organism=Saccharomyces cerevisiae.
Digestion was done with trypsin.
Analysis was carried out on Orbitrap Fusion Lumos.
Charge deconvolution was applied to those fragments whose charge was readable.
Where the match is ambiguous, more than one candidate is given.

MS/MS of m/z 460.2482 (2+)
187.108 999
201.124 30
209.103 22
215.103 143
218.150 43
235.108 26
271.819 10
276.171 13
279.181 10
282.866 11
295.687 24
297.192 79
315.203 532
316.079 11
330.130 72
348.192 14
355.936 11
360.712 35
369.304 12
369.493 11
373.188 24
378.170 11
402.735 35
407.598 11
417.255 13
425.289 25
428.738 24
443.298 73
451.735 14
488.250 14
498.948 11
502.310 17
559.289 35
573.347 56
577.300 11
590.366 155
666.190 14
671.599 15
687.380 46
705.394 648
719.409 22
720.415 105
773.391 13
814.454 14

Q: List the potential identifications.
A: DVDFKPAK
Reliability: 0.99

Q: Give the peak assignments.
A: y2+ at 218.150, y3+ at 315.203, y4+ at 443.298, y5+ at 590.366, y5++ at 295.687, y6+ at 705.394, y7++ at 402.735, b2+ at 215.103, b3+ at 330.130, b7+ at 773.391, y2-NH3+ at 201.124, y3-H2O+ at 297.192, y4-H2O+ at 425.289, y6-H2O+ at 687.380, a2+ at 187.108, p-NH3++ at 451.735, internal FK at 276.171, internal DFKP at 488.250

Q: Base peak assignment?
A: The annotation at m/z 187.108 is a2+, which stands for the first 2 residues (DV), charge 1+, minus CO.

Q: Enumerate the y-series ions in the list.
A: y2, y3, y4, y5, y6 and y7.

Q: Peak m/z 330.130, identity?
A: m/z: 330.130 | Ion: b3+ | Description: the first 3 residues (DVD), charge 1+

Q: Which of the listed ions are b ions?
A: b2, b3 and b7.